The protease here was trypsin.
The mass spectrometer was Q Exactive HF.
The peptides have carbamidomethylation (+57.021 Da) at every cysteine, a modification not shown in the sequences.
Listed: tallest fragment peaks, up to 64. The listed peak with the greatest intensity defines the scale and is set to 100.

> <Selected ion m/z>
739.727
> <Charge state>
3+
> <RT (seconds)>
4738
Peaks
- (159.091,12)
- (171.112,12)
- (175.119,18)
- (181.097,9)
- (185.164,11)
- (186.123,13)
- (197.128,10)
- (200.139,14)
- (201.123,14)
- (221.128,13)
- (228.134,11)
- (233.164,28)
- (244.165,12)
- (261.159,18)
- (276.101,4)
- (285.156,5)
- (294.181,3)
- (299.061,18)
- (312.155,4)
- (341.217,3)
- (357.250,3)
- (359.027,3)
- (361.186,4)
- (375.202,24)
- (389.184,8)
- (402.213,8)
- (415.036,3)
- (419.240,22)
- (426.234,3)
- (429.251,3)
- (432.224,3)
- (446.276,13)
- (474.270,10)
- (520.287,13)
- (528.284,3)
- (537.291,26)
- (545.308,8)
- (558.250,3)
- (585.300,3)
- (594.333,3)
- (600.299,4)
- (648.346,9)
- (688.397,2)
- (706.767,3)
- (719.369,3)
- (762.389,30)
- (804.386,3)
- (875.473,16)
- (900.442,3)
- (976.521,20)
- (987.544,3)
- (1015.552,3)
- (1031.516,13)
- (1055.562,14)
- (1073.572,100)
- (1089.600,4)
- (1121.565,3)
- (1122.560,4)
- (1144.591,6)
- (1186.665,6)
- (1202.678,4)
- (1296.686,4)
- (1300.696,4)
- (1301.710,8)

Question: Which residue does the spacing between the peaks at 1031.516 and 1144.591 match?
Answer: The difference is 113.075, which corresponds to leucine or isoleucine (L/I), residue mass 113.084.

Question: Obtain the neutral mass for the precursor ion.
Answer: Neutral mass: 2216.159 Da; formula: (m/z − 1.00728) × 3.

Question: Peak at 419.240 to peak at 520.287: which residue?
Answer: The gap amounts to 101.047; the matching residue is threonine (T) at residue mass 101.048.

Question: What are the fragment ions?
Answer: int(VA) 171.112, y1 175.119, int(LN-CO) 200.139, int(SL) 201.123, int(LN) 228.134, a2 233.164, b2 261.159, int(NVA) 285.156, int(LNL) 341.217, int(FNV) 361.186, b3 375.202, y3-NH3 402.213, y3 419.240, int(NLPT) 426.234, int(FNVA) 432.224, a4 446.276, b4 474.270, y4 520.287, b5-NH3 528.284, y9(2+) 537.291, b5 545.308, b6-NH3 585.300, y5 648.346, y6 762.389, b8 804.386, y7 875.473, b9-NH3 900.442, y8 976.521, b10 1031.516, y9-H2O 1055.562, y9 1073.572, b11 1144.591, y10 1186.665, y11 1300.696

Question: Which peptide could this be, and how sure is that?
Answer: LFNVAGDSLNLPTLNQTPFR [0.99]